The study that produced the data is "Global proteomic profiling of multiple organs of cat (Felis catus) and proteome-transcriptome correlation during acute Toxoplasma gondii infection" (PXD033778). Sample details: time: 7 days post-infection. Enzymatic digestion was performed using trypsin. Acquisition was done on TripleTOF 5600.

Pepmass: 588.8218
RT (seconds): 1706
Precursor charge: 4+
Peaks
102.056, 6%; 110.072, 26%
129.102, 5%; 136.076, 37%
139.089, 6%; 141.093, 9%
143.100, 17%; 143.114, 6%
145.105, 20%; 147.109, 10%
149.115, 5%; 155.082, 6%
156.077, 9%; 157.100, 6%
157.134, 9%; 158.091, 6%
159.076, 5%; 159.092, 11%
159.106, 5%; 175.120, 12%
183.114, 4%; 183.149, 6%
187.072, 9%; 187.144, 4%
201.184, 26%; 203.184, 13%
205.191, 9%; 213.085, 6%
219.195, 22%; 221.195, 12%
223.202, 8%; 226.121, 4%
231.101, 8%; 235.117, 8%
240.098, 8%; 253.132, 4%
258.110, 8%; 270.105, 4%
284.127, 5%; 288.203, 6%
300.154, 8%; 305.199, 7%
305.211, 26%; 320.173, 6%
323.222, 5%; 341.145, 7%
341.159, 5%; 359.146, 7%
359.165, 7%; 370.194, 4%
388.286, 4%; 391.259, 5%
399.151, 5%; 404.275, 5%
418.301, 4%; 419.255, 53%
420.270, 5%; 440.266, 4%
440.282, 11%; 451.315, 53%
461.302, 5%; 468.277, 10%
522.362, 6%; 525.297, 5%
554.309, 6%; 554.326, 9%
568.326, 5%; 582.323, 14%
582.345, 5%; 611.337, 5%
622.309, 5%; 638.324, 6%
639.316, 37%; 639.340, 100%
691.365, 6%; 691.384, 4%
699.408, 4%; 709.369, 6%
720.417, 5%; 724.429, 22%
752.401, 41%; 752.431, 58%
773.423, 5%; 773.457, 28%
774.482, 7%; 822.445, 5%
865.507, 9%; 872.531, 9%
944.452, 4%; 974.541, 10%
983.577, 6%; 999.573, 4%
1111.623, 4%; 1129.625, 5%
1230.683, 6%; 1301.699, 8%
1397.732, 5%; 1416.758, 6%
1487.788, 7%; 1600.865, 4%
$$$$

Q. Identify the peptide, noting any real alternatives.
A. {"(+304.21)-NYGILADATEQVGQHK(+304.21)": "99%"}

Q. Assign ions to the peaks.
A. 102.056 (E immonium), 110.072 (H immonium), 136.076 (Y immonium), 159.076 (internal AD-CO), 187.072 (internal AD), 240.098 (internal EQ-H2O), 258.110 (internal EQ), 300.154 (internal LAD), 305.211 (cleaved tag), 391.259 (a1), 419.255 (b1), 451.315 (y1), 554.326 (a2), 582.323 (b2), 611.337 (a3), 622.309 (b3-NH3), 639.340 (b3), 699.408 (y3-NH3), 724.429 (a4), 752.431 (b4), 773.457 (y4), 865.507 (b5), 872.531 (y5), 983.577 (y6-NH3), 1111.623 (y7-H2O), 1129.625 (y7), 1230.683 (y8), 1301.699 (y9), 1416.758 (y10), 1487.788 (y11), 1600.865 (y12)